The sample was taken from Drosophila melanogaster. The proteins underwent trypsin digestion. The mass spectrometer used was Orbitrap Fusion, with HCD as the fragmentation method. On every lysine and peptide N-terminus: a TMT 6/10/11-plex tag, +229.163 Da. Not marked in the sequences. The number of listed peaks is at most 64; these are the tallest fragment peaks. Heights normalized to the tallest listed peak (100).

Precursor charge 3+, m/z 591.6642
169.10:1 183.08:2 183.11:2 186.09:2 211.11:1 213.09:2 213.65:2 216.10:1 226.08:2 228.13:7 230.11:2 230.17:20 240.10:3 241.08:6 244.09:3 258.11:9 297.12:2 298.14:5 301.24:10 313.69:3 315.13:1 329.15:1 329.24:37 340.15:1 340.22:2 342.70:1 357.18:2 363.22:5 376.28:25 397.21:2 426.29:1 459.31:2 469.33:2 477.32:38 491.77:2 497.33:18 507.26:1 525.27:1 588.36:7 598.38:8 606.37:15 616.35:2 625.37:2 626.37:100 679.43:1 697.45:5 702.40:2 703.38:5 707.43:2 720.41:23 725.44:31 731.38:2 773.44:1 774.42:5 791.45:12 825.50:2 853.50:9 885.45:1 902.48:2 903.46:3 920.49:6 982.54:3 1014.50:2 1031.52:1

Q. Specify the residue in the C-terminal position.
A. Lysine [K].

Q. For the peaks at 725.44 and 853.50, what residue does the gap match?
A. The interval measures 128.06 and matches glutamine (Q), residue mass 128.06.

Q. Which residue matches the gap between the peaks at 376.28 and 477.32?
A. The two peaks differ by 101.04; this matches threonine (T), residue mass 101.05.

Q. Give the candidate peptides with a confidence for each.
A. VPAEVQEANETK [0.99]

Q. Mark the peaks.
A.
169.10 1 int. PA
183.08 2 none
183.11 2 none
186.09 2 int. AN
211.11 1 none
213.09 2 none
213.65 2 none
216.10 1 int. NE-CO
226.08 2 int. NE-H2O
228.13 7 int. VQ
230.11 2 int. QE-CO
230.17 20 intact tag
240.10 3 int. QE-H2O
241.08 6 none
244.09 3 int. NE
258.11 9 int. QE
297.12 2 int. EAN-H2O
298.14 5 int. PAE
301.24 10 a1
313.69 3 none
315.13 1 int. EAN
329.15 1 int. QEA
329.24 37 b1
340.15 1 none
340.22 2 none
342.70 1 none
357.18 2 int. EVQ
363.22 5 none
376.28 25 y1
397.21 2 int. PAEV
426.29 1 b2
459.31 2 y2-H2O
469.33 2 a3
477.32 38 y2
491.77 2 none
497.33 18 b3
507.26 1 none
525.27 1 int. PAEVQ
588.36 7 y3-H2O
598.38 8 a4
606.37 15 y3
616.35 2 none
625.37 2 none
626.37 100 b4
679.43 1 none
697.45 5 a5
702.40 2 y4-H2O
703.38 5 y4-NH3
707.43 2 b5-H2O
720.41 23 y4
725.44 31 b5
731.38 2 none
773.44 1 y5-H2O
774.42 5 y5-NH3
791.45 12 y5
825.50 2 a6
853.50 9 b6
885.45 1 none
902.48 2 y6-H2O
903.46 3 y6-NH3
920.49 6 y6
982.54 3 b7
1014.50 2 none
1031.52 1 y7-NH3

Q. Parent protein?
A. Valine--tRNA ligase (ValRS, A0A0B4KF06), residues 1023 to 1034 (other genes whose proteins hold it: 1).

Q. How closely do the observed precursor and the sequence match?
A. The calculated m/z is 591.6647, so the error is -0.8 ppm.

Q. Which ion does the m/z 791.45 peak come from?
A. m/z 791.45 is identified as y5, representing the last 5 residues (ANETK), charge 1+.

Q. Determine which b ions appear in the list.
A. b1, b2, b3, b4, b5, b6 and b7.